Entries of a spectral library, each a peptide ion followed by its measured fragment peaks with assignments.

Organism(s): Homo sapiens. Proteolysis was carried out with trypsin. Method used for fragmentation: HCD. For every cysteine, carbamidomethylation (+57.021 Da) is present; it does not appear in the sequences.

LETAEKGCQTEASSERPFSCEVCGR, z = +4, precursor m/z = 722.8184
(101.071,6) "imm. Q"
(102.055,14) "imm. E"
(110.071,6)
(120.081,5) "imm. F"
(129.102,45)
(133.127,6)
(136.075,6)
(137.116,5)
(144.048,6)
(145.097,19) "internal-TA-CO"
(157.097,7)
(173.091,29) "internal-TA"
(215.138,100) "a2"
(228.133,14)
(243.133,70) "b2"
(344.182,5) "b3"
(542.246,7)
(615.268,6) "b11-H2O²⁺"
(634.281,6) "y10²⁺"
(681.391,7)
(704.300,5)
(714.066,6)
(738.360,5)
(742.316,5) "y12²⁺"
(742.825,15)
(782.335,13) "y20³⁺"
(785.837,60) "y13²⁺"
(805.370,7)
(807.753,23)
(810.387,7)
(819.680,12)
(820.352,5)
(821.355,77) "y14²⁺"
(825.689,7)
(826.017,19)
(834.069,6)
(834.748,5)
(838.096,6)
(842.083,11)
(845.770,13)
(849.031,16) "y22³⁺"
(870.446,16)
(877.039,23)
(882.713,93) "y23³⁺"
(885.880,36) "y15²⁺"
(889.445,7)
(913.130,17)
(914.385,7)
(919.721,7)
(920.049,14)
(925.720,13) "y24³⁺"
(926.068,26)
(927.384,6) "y16-H2O²⁺"
(936.396,26) "y16²⁺"
(936.913,25)
(980.017,18)
(980.529,25)
(1000.429,5) "y17²⁺"
(1019.514,14)
(1080.450,6) "y18²⁺"
(1108.950,16) "y19²⁺"
(1109.456,27) "y19²⁺ 13C"
(1110.443,8)
(1111.461,8) "y9"
Conf.: 99%